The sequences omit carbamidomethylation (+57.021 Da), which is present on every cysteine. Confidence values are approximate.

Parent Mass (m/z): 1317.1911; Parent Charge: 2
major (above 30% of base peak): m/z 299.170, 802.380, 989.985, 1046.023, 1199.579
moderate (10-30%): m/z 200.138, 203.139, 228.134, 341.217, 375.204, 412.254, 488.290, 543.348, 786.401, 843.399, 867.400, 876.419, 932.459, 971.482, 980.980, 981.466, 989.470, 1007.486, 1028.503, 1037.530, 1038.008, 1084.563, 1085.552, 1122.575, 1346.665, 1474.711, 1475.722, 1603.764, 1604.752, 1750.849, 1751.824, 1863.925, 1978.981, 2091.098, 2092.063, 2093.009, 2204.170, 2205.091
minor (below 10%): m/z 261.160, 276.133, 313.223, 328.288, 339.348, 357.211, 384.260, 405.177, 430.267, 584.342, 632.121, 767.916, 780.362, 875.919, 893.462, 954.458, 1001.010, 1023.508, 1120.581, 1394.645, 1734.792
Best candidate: KLDLNSDGQLDFQEFLNLIGGLAL - very high
Mods: none; Molecular formula: C119H189N29O38; Calculated mass: 2632.3748 Da; Share of listed intensity explained: 66%; Backbone bonds with an ion: 15 of 23; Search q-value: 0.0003; Precursor neutral mass: 2632.368 Da
Peaks accounted for:
1046.02 b18 2+
299.17 internal GQL
1199.58 b11
802.38 b14 2+
228.13 internal LN
786.40 b7
341.22 internal LNL
989.47 b17 2+
1346.67 b12
1863.93 b16
1084.56 b10
971.48 b9
1475.72 b13 13C
1750.85 b15
876.42 b15 2+ 13C
1603.76 b14
543.35 y6
1037.53 b18-NH3 2+
980.98 b17-NH3 2+
375.20 internal FLN
1474.71 b13
932.46 b16 2+
203.14 y2
1122.58 b20-NH3 2+
867.40 b15-NH3 2+
200.14 internal LN-CO
488.29 internal FLNL
261.16 internal FL
875.92 b15 2+
954.46 b9-NH3
430.27 y5
584.34 b5
405.18 internal FQE
357.21 b3
276.13 internal FQ

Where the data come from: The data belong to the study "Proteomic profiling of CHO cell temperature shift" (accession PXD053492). Derived from Cricetulus griseus. Enzyme used for proteolysis: trypsin. Run on Orbitrap Eclipse, fragmented with HCD.